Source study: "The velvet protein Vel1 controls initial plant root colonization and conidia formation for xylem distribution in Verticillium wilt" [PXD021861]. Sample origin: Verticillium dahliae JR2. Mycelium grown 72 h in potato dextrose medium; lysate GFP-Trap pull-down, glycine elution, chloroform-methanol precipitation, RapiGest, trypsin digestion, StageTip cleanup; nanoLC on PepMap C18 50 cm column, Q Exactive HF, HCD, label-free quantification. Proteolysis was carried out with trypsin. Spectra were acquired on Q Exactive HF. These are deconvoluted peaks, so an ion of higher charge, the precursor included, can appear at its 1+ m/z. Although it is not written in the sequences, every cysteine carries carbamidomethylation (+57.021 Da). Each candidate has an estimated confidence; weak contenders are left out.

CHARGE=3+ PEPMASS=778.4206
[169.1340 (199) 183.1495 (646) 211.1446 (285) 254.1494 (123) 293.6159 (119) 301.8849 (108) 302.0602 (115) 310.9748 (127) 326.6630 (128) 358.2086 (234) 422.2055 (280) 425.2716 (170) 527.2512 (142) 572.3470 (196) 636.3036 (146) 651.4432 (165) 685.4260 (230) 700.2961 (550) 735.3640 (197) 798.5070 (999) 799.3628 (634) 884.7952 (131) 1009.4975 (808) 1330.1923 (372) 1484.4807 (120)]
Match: FPTLILLPVGASDPIVYDGAM[+15.9949]K
Confidence: fairly high, 90%
Modified residues: oxidation on M21 | Elemental formula: C109H173N23O31S | Calculated mass: 2332.2389 Da | Share of listed intensity explained: 76% | Cleavages seen: 7 of 21 | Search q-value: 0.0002 | Organism: Verticillium dahliae
Peak assignments:
798.51	b7
1009.50	y9
183.15	internal LP-CO
799.36	y7
700.30	y6
211.14	internal LP
422.21	y4
358.21	y4-CH4SO
685.43	b6
735.36	y7-CH4SO
572.35	b5
425.27	internal PTLI
651.44	internal PTLILL
254.15	internal PVG